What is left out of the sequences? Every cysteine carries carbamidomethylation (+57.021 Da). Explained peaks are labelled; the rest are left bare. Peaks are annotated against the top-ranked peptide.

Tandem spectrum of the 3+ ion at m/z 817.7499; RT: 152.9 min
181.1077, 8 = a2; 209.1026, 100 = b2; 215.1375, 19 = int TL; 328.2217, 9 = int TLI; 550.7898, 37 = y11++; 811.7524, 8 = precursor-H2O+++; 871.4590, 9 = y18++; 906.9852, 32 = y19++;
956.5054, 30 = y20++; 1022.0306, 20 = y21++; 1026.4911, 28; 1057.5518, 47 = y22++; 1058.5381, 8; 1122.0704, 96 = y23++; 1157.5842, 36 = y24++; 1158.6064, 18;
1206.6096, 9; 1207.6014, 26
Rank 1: HAEAMVAAGATLIDIGGESTRPGAR
How sure: 90%
Modified residues: none
Molecular formula: C102H171N33O35S
Intensity explained: 84%
Protein match: Dihydropteroate synthase (folP, Q88DV2)
Measured neutral mass: 2450.228 Da

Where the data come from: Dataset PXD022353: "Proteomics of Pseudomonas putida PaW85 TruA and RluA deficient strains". The sample under study is from Pseudomonas putida KT2440. Conditions of this sample: strain: PaW85 (KT2440 isogenic); material: whole cells; genotype: rluA deletion; medium: M9 glucose + casamino acids; time: mid-log phase. For digestion, trypsin was used. Instrument used: LTQ Orbitrap XL.